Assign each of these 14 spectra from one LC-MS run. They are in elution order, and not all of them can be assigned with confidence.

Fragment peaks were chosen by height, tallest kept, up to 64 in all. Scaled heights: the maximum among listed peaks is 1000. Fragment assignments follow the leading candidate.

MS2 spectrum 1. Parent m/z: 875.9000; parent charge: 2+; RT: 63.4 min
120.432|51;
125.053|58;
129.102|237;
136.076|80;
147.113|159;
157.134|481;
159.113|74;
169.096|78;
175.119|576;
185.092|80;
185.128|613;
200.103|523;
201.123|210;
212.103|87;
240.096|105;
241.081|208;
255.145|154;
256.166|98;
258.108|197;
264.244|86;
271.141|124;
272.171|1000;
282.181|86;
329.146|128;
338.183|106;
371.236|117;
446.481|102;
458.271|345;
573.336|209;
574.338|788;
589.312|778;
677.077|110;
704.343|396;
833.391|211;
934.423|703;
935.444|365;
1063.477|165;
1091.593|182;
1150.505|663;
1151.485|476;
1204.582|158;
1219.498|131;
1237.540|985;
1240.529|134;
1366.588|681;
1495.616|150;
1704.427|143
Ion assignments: y1 +R = 175.119, y2 +P = 272.171, y3 +V = 371.236, y4 +S = 458.271, y5 +M = 589.312, y6 +D = 704.343, y7 +E = 833.391, y8 +T = 934.423, y9 +E = 1063.477, y10 +S = 1150.505, y11 +S = 1237.540, y12 +E = 1366.588, b2 +LA = 185.128, b3 +A = 256.166, y2-NH3 = 255.145, a2 = 157.134, int AQ = 200.103, int QE-H2O = 240.096, int QE = 258.108, int AAQ = 271.141, int AQE = 329.146
Peptide candidates:
  LAAQESSETEDMSVPR via the M+1 peak 75%
  LAAQ[+0.9840]ESSETEDMSVPR 15%
A deamidated peptide is hard to tell from a heavier isotope of the unmodified one.

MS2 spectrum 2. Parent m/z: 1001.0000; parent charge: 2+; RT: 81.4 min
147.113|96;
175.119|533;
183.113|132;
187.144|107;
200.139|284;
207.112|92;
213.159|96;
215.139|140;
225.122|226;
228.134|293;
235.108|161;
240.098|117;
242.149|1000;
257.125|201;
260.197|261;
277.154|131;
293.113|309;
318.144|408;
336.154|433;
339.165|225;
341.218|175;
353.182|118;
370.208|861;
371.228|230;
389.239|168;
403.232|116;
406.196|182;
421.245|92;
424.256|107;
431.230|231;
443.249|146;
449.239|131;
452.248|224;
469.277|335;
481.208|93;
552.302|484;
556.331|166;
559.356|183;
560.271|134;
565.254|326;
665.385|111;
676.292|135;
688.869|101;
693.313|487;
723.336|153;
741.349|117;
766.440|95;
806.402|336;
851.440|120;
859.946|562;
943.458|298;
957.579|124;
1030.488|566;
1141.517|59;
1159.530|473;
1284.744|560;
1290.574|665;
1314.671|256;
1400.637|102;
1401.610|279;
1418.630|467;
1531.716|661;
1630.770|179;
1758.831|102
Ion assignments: y1 +R = 175.119, y5 = 565.254, y6 +Q = 693.313, y7 +I = 806.402, y8 +H = 943.458, y9 +S = 1030.488, y10 +E = 1159.530, y11 +M = 1290.574, y12 +Q = 1418.630, y13 +L = 1531.716, y14 +V = 1630.770, y15 +Q = 1758.831, b2 +LQ = 242.149, b3 +Q = 370.208, b4 +V = 469.277, y6-NH3 = 676.292, y10-H2O = 1141.517, y12-NH3 = 1401.610, b2-NH3 = 225.122, b3-NH3 = 353.182, b4-NH3 = 452.248, int QV-CO = 200.139, int VL = 213.159, int QV = 228.134, int QQ = 257.125, int QVL = 341.218
Peptide candidates:
  LQQVLQMESHIQSTSDR via the M+1 peak 90%

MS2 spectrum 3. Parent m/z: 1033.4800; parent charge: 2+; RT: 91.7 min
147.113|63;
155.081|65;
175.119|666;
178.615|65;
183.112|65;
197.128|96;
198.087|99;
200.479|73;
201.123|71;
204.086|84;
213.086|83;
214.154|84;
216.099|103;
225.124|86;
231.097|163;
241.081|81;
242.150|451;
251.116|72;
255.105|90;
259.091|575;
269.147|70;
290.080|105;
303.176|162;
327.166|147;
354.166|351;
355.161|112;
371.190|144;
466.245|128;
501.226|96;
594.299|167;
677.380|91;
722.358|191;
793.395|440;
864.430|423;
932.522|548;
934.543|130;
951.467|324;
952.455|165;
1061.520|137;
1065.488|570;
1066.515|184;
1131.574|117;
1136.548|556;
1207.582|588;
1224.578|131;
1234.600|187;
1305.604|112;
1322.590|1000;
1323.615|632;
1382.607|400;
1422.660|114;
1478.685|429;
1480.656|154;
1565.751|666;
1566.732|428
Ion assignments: y1 +R = 175.119, y2 +Q = 303.176, y3 +Y = 466.245, y4 +Q = 594.299, y5 +Q = 722.358, y6 +A = 793.395, y7 +A = 864.430, y8 +S = 951.467, y9 +N = 1065.488, y10 +A = 1136.548, y11 +A = 1207.582, y12 +D = 1322.590, y14 +GV = 1478.685, y15 +S = 1565.751, b2 +EE = 259.091, y12-NH3 = 1305.604, b2-H2O = 241.081, b3-H2O = 354.166, a2 = 231.097, int QS-H2O = 198.087, int LQ-CO = 214.154, int QS = 216.099, int LQ = 242.150, int ELQ = 371.190
Peptide candidates:
  EELQSGVDAANSAAQQYQR via the M+1 peak 85%

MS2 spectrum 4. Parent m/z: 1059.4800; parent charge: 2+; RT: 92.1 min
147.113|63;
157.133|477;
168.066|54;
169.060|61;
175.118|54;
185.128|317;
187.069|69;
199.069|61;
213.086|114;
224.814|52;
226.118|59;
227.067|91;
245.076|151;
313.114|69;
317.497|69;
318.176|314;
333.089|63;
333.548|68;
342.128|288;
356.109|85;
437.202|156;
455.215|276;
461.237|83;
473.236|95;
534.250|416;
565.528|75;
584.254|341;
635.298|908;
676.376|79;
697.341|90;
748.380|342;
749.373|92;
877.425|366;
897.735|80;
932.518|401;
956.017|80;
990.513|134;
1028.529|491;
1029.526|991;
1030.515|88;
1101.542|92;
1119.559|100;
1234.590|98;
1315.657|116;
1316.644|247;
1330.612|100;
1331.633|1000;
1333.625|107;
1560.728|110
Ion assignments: y1 +K = 147.113, y3 +GN = 318.176, y5 +SE = 534.250, y6 +T = 635.298, y7 +I = 748.380, y8 +E = 877.425, y9 +I = 990.513, y10 +E = 1119.559, y11 +D = 1234.590, y12 +P = 1331.633, b2 +AI = 185.128, y10-H2O = 1101.542, a2 = 157.133, int EG-H2O = 169.060, int EG = 187.069, int PD = 213.086, int ED-H2O = 227.067, int ED = 245.076, int PDE = 342.128, int PDEI = 455.215, int PDEIE = 584.254, int PDEIEI = 697.341
Peptide candidates:
  AIEDEGGNPDEIEITSEGNK via the M+1 peak 90%

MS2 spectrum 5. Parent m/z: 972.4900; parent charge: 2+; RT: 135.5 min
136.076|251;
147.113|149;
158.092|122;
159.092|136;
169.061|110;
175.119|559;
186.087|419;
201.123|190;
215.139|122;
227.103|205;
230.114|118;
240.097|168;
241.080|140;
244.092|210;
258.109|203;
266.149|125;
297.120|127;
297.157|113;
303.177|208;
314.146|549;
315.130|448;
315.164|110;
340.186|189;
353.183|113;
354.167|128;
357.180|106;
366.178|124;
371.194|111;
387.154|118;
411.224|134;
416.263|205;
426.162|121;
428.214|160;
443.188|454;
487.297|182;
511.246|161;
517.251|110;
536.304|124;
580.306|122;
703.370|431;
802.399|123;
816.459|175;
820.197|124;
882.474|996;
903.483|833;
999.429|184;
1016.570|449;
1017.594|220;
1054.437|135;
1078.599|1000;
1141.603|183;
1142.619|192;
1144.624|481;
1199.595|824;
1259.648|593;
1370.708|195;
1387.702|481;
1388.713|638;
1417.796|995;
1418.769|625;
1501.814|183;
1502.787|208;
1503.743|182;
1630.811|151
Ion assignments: y1 +R = 175.119, y2 +Q = 303.177, y3 +L = 416.263, y4 +A = 487.297, y6 +SE = 703.370, y7 +L = 816.459, y8 +S = 903.483, y9 +L = 1016.570, y10 +Q = 1144.624, y11 +D = 1259.648, y12 +Q[+0.9840] = 1388.713, y13 +I = 1501.814, y14 +E = 1630.811, b2 +GQ = 186.087, b3 +Q = 314.146, b4 +E = 443.188, y12-H2O = 1370.708, b2-NH3 = 169.061, b3-NH3 = 297.120, b4-NH3 = 426.162, a2 = 158.092, int QEI-H2O = 353.183, int QEI = 371.194
Peptide candidates:
  GQQEIQ[+0.9840]DQLSLSEALQR 65%
  GQQEIQDQLSLSEALQR via the M+1 peak 30%
A deamidated peptide is hard to tell from a heavier isotope of the unmodified one.

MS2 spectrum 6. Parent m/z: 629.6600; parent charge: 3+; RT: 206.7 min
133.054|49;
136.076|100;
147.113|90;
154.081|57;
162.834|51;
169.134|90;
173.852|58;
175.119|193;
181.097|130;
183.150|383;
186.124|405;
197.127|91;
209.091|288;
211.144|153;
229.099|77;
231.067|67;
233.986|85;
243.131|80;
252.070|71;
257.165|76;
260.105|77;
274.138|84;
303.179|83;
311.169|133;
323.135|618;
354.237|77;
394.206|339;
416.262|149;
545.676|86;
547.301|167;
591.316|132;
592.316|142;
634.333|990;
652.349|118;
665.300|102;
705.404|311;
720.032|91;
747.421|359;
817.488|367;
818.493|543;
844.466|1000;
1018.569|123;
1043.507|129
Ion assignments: y1 +R = 175.119, y2 +Q = 303.179, y3 +L = 416.262, y4 +M = 547.301, y5 +S = 634.333, y6 +L = 747.421, y7 +P = 844.466, b2 +IP = 211.144, b6 = 652.349, a2 = 183.150, int PV-CO = 169.134, int PV = 197.127, int PM = 229.099, int PVN = 311.169
Peptide candidates:
  IPMPVNFNEPLSMLQR via the M+1 peak 90%

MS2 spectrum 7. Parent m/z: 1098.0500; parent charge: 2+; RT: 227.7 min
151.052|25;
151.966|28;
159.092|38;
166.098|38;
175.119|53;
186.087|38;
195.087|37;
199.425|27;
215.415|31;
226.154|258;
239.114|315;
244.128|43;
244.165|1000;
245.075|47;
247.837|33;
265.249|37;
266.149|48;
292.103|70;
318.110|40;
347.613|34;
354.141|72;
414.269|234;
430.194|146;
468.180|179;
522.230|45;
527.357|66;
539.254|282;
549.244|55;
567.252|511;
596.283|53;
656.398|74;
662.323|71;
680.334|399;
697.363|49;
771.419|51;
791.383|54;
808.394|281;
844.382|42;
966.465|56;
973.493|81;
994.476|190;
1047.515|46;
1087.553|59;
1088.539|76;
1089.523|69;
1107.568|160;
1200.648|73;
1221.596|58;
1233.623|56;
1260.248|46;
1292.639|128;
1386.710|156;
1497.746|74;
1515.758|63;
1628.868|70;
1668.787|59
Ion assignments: y2 +PK = 244.165, y4 +GL = 414.269, y5 +I = 527.357, y6 +E = 656.398, y7 +D = 771.419, y9 +AM = 973.493, y10 +N = 1087.553, y11 +L = 1200.648, y12 +W = 1386.710, b2 +HT = 239.114, b3 +D = 354.141, b4 +N = 468.180, b5 +V = 567.252, b6 +I = 680.334, b7 +Q = 808.394, b8 +W = 994.476, b9 +L = 1107.568, b10 +N = 1221.596, b11 +A = 1292.639, y2-H2O = 226.154, y13-NH3 = 1497.746, b5-H2O = 549.244, b6-H2O = 662.323, b7-NH3 = 791.383, a5 = 539.254, parent-H2O(2+) = 1088.539, int NA = 186.087, int DE = 245.075, int AMD = 318.110, int TDNV = 430.194, W immonium = 159.092
Peptide candidates:
  HTDNVIQWLNAMDEIGLPK via the M+1 peak 90%

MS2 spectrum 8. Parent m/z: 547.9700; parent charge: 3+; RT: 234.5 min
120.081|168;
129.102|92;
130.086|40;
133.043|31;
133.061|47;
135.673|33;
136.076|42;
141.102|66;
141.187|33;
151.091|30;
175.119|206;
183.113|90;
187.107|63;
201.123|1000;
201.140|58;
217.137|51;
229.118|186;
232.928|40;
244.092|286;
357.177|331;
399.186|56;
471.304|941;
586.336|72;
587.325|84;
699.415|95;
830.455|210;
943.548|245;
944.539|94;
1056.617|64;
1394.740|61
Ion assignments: y1 +R = 175.119, y4 +PAK = 471.304, y5 +D = 586.336, y6 +L = 699.415, y7 +M = 830.455, y8 +L = 943.548, y9 +I = 1056.617, b2 +DL = 229.118, a2 = 201.123, int DQ = 244.092, int LDQ = 357.177
Peptide candidates:
  DLLDQILMLDPAKR via the M+1 peak 70%
  DLLDQ[+0.9840]ILMLDPAKR 20%
A deamidated peptide is hard to tell from a heavier isotope of the unmodified one.

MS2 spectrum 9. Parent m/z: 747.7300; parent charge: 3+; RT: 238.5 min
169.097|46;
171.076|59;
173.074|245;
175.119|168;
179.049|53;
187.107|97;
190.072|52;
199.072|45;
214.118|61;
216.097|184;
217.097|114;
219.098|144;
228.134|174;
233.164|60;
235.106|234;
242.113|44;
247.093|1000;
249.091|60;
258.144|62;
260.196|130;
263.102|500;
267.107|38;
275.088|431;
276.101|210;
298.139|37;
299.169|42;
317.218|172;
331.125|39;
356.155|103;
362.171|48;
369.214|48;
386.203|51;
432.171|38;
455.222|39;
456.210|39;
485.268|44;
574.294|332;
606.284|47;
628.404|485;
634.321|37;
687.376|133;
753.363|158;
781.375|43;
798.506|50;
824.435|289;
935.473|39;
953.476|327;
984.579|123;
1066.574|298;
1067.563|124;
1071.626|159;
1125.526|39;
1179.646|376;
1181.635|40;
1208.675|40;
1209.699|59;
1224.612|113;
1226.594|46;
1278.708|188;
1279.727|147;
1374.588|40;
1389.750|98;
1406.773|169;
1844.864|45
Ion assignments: y1 +R = 175.119, y5 = 574.294, y6 +I = 687.376, y7 +H = 824.435, y8 +E = 953.476, y10 +LI = 1179.646, y11 +V = 1278.708, y12 +Q = 1406.773, b2 +FD = 263.102, b3 +V = 362.171, y3-NH3 = 386.203, y8-H2O = 935.473, y12-NH3 = 1389.750, a2 = 235.106, int SAV = 258.144, int AVQ = 299.169
Peptide candidates:
  FDVNTSAVQVLIEHIGNLDR via the M+1 peak 90%

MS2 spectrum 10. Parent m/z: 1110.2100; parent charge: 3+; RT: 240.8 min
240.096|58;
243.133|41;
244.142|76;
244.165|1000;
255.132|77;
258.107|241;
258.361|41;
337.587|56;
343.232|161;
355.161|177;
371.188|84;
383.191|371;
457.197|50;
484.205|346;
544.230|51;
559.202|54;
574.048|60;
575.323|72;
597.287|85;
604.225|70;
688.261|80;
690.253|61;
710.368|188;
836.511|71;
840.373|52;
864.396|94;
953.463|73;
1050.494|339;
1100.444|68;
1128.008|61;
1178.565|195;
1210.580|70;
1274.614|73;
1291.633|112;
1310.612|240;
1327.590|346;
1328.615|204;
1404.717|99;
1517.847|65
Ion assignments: y2 +PK = 244.165, y3 +V = 343.232, y5 +TM = 575.323, y7 +C[+57.0215]E = 864.396, y9 +SV = 1050.494, y10 +Q = 1178.565, y11 +I = 1291.633, y12 +L = 1404.717, b3 +GEA = 258.107, b13 = 1327.590, y11-NH3 = 1274.614, b3-H2O = 240.096, int EI = 243.133, int PEQ = 355.161, int QEI = 371.188, int PEQE = 484.205, int PEQEI = 597.287, int PEQEIL = 710.368
Peptide candidates:
  GEAVDEGEIAENLPEQEILIQSVC[+57.0215]ETMVPK via the M+1 peak 90%

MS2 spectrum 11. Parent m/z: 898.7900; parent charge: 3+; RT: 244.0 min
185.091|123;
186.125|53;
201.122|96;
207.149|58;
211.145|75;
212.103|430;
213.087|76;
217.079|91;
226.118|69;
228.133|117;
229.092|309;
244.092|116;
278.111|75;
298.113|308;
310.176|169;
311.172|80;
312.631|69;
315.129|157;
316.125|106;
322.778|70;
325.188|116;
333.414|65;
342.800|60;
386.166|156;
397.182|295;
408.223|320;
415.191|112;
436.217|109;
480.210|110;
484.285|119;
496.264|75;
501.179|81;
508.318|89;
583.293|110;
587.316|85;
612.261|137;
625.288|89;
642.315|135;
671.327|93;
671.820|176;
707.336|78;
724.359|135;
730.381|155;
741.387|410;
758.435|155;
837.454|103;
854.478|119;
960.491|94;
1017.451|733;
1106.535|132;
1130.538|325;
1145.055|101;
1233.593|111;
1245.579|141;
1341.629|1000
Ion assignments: y2 +YK = 310.176, y6 = 730.381, y9 +GDD = 1017.451, y10 +L = 1130.538, y12 +PN = 1341.629, y12(2+) = 671.327, b2 +NN = 229.092, b3 +S = 316.125, b4 +V = 415.191, b6 +VQ = 642.315, b7 +V = 741.387, b8 +L = 854.478, b3-H2O = 298.113, b4-H2O = 397.182, b6-NH3 = 625.288, b7-NH3 = 724.359, b8-NH3 = 837.454, int DP-CO = 185.091, int PN = 212.103, int DP = 213.087, int VQ = 228.133, int GAD = 244.092, int AGAD = 315.129, int PNL = 325.188, int PNLGDD = 612.261
Peptide candidates:
  NNSVVQVLLAAGADPNLGDDFSSVYK via the M+1 peak 90%

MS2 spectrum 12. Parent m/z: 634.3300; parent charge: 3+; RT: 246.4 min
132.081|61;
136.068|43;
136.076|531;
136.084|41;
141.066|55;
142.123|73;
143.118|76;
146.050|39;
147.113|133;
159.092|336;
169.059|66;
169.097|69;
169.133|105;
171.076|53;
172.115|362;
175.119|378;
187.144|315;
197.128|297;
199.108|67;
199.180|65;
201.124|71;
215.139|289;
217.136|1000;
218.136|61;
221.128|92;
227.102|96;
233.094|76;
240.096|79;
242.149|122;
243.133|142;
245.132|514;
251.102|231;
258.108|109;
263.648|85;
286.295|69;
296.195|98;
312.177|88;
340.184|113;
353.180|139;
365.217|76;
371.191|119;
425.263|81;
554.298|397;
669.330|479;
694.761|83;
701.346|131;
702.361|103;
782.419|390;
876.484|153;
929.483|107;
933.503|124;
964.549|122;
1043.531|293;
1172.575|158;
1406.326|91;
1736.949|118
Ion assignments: y1 +R = 175.119, y2 +H = 312.177, y3 +I = 425.263, y4 +E = 554.298, y5 +D = 669.330, y6 +L = 782.419, y7 +F = 929.483, y8 +N = 1043.531, y9 +E = 1172.575, b2 +ML = 245.132, a2 = 217.136, int IE-CO = 215.139, int EQ-H2O = 240.096, int QL = 242.149, int IE = 243.133, int EQ = 258.108, int IEQ-H2O = 353.180, int IEQ = 371.191
Peptide candidates:
  MLIEQLENFLDEIHR via the M+1 peak 90%

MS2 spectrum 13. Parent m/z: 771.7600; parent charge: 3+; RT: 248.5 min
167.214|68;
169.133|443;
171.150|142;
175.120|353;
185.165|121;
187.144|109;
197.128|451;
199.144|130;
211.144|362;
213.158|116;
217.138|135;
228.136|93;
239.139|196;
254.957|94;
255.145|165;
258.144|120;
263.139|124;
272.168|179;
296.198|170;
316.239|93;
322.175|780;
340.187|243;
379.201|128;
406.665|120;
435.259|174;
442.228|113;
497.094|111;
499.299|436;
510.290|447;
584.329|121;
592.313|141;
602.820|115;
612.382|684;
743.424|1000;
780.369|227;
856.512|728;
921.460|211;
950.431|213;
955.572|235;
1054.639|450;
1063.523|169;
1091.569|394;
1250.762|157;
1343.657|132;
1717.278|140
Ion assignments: y1 +R = 175.120, y2 +P = 272.168, y4 +NL = 499.299, y5 +L = 612.382, y6 +M = 743.424, y7 +L = 856.512, y8 +V = 955.572, y9 +V = 1054.639, y11 +PV = 1250.762, y2-NH3 = 255.145, y19-NH3(2+) = 1091.569, b5-H2O(2+) = 263.139, int PV-CO = 169.133, int VV-CO = 171.150, int VL-CO = 185.165, int PV = 197.128, int VV = 199.144, int LP = 211.144, int VL = 213.158, int LN = 228.136, int KE = 258.144, int PVV = 296.198
Peptide candidates:
  LKEDGDYQLPVVVLMLNLPR via the M+1 peak 85%

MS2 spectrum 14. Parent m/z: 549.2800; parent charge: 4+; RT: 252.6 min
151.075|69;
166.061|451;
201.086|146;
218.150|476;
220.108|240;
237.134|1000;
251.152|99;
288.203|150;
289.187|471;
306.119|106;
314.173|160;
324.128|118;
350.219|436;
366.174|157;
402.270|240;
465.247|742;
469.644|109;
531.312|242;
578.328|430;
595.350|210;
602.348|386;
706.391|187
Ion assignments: y2 +AK = 218.150, y3 +A = 289.187, y4 +I = 402.270, y5 +E = 531.312, y6 +A = 602.348, b2 +VH = 237.134, b3 +L = 350.219, b4 +D = 465.247, b5 +I = 578.328, b6 +Q = 706.391, int AE = 201.086, int HL = 251.152, int GEH-H2O = 306.119, int AEI = 314.173, int GEH = 324.128, int HLD = 366.174
Peptide candidates:
  VHLDIQVGEHANDYAEIAAK via the M+1 peak 90%

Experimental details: Origin (species): Homo sapiens. The sample: material: colon mucosa biopsy (sigmoid); clinical group: ulcerative colitis (non-inflamed tissue); method: nanoLC C18, Q Exactive Plus, positive DDA, label-free. Digestion enzyme: trypsin. The fragments were produced by HCD.